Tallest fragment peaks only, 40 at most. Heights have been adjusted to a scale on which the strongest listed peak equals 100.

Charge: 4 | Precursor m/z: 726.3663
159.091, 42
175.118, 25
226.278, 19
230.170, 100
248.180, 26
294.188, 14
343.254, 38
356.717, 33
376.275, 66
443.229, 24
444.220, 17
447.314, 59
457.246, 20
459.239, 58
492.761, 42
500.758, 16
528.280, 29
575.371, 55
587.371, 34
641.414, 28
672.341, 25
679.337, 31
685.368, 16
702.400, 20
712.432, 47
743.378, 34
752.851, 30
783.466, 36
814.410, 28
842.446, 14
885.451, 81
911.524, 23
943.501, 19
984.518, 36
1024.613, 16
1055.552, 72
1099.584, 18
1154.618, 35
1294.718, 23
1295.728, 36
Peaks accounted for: 230.170 cleaved tag | 459.239 b2 | 159.091 immonium W | 743.378 y8 | 679.337 b10++ | 752.851 b11++ | 672.341 y7 | 175.118 y1 | 457.246 y5 | 943.501 y10 | 1099.584 y12 | 444.220 b6++ | 500.758 b7++ | 842.446 y9
Top candidate: (+229.16)-NDPGHHIIEDM(+15.99)WLGVTVASQGPAGR
Probability correct: 0.99
Elemental formula: C123[13C]4H197N36[15N]O39S | Theoretical neutral mass: 2901.4395 Da | Explained intensity: 32% | Bonds covered: 12 of 24 | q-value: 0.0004 | Organism: Homo sapiens | Measured neutral mass: 2901.436 Da

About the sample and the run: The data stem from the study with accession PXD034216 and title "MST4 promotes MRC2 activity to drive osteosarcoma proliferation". The sample was obtained from Homo sapiens. Experimental condition: strain: SaOS-2; material: osteosarcoma cells; tmt mix: MST4 overexpression and empty vector control, three replicates each. The digestion used trypsin. Recorded with HCD fragmentation (instrument: Orbitrap Fusion).